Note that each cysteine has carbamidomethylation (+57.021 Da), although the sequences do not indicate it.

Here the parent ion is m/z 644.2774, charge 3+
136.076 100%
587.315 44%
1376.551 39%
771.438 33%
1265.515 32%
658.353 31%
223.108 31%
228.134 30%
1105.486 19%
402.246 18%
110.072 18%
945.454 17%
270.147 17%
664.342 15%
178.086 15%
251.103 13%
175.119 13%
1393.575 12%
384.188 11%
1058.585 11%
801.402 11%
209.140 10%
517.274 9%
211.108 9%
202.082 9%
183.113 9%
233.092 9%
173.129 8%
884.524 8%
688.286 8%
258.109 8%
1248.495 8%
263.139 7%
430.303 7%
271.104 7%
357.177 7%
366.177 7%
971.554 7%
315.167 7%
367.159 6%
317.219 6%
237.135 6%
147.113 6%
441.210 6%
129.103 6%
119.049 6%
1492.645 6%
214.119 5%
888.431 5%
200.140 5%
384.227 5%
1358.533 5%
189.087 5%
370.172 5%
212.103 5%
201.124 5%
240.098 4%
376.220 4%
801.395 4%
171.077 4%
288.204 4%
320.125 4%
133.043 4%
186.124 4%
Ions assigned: 136.08: imm Y | 1376.55: y11-NH3+ | 1265.52: y10+ | 223.11: a2+ | 228.13: internal-VQ | 1105.49: y9+ | 402.25: y3+ | 110.07: imm H | 945.45: y8+ | 664.34: y5+ | 251.10: b2+ | 175.12: y1+ | 1393.58: y11+ | 801.40: y6+ | 517.27: y4+ | 183.11: internal-TV-H2O | 233.09: b2-H2O+ | 173.13: internal-TV-CO | 688.29: y11-H2O++ | 1248.50: y10-NH3+ | 1492.65: y12+ | 888.43: y7+ | 200.14: internal-VQ-CO | 189.09: internal-ST | 201.12: internal-TV | 171.08: internal-ST-H2O | 288.20: y2+ | 320.13: b3-H2O+ | 133.04: imm C(cam)
Plausible peptides:
1. YSSTVQCCGSHFDNLR (prob. 99%)
Calculated monoisotopic mass: 1929.8098 Da
Cleavages seen: 13 of 15
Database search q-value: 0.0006

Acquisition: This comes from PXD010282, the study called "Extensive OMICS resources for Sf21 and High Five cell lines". The study's record names Spodoptera frugiperda and Trichoplusia ni. Sample conditions: strain: Sf21; material: cells; extract: tryptic peptides, high pH reversed-phase prefractionated; method: MaxQuant Andromeda peak list, HCD FTMS. Protease for the digest: trypsin. Where isotope peaks gave a fragment's charge, it was converted to its singly charged m/z.